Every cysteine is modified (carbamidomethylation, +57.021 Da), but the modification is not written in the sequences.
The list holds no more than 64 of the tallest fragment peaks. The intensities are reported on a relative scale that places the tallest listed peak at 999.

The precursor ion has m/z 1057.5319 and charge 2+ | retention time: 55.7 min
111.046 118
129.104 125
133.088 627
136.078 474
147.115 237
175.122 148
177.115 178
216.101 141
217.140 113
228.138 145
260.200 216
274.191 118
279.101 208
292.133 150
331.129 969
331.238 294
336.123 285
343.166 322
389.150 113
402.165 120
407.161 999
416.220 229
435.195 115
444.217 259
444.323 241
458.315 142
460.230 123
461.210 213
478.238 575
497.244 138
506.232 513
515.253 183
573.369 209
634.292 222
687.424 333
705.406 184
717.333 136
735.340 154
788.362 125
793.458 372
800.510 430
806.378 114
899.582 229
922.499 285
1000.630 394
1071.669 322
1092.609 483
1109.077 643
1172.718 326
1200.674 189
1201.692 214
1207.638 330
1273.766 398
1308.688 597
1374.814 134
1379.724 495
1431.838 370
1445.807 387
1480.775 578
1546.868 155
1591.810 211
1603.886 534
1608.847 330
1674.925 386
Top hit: AGYDVQTATDGLEGYELALK
Match probability: 99%
Matched intensity: 50%
Bonds covered: 15 of 19
Stretches of unproven order: A1-Y3, G11-L12, G14-Y15
Fragment matches: 129.104 is y1-H2O | 136.078 is imm(Y) | 147.115 is y1 | 260.200 is y2 | 292.133 is b3 | 331.238 is y3 | 336.123 is GYD internal | 343.166 is DVQ internal | 389.150 is b4-H2O | 407.161 is b4 | 435.195 is GYDV internal | 444.217 is DVQT internal | 444.323 is y4 | 478.238 is a5 | 506.232 is b5 | 573.369 is y5 | 634.292 is b6 | 717.333 is b7-H2O | 735.340 is b7 | 788.362 is b8-H2O | 793.458 is y7 | 806.378 is b8 | 922.499 is y8 | 1092.609 is y10 | 1207.638 is y11 | 1308.688 is y12 | 1379.724 is y13 | 1480.775 is y14 | 1591.810 is y15-NH3 | 1608.847 is y15

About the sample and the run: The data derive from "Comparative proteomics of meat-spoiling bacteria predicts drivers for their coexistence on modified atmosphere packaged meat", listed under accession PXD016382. The proteins had been digested by trypsin. Fragment spectra were generated by HCD and measured on Q Exactive HF-X.